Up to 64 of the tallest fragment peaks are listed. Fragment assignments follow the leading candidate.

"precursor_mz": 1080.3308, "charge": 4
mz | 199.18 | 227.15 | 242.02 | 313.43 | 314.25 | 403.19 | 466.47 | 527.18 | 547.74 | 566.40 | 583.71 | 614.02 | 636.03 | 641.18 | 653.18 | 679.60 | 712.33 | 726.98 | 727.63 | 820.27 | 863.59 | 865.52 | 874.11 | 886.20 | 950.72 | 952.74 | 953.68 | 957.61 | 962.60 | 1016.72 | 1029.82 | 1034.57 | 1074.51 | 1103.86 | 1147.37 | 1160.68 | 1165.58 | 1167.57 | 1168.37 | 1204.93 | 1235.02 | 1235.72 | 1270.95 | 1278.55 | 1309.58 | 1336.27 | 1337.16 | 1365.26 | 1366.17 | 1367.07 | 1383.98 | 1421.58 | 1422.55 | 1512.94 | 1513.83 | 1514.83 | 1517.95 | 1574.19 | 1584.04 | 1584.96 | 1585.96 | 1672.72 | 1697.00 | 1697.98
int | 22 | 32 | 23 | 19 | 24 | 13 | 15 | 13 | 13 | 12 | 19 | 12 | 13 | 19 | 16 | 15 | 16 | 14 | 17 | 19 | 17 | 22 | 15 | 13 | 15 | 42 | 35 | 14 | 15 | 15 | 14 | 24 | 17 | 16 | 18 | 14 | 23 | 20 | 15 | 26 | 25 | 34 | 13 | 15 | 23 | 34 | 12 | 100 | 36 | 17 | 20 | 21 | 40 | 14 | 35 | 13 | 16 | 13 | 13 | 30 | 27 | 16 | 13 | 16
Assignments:
199.18 a2
227.15 b2
314.25 b3
952.74 y8
1034.57 b10
1160.68 y20++
1165.58 b11
1278.55 b12
1336.27 y23++
1421.58 y25++
1512.94 y13
1584.04 y14
1697.00 y15
1697.98 y15 13C
Rank 1: LISMAYGQIGMIQALGGFFTYFVILAENGFLPFHLLGIR
Posterior probability: 0.90
Modified residues: none | Monoisotopic mass: 4317.2887 Da | Precursor error: +1.3 ppm | Cleavages seen: 12 of 38 | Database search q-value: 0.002 | Protein match: Sodium/potassium-transporting ATPase subunit alpha-1 (Atp1a1, Q8VDN2) | Protein positions: 849-887 | Protein's organism: Mus musculus | Precursor neutral mass: 4317.294 Da | Stretches of unproven order: M4-G10, Q13-A14, L15-G16, G17-F19, T20-I24, E27-L31, P32-R39

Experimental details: Material from Mus musculus was analysed. The protease here was trypsin. Acquired on Orbitrap Fusion Lumos with HCD. Expect fragment mass errors of up to 0.5 m/z.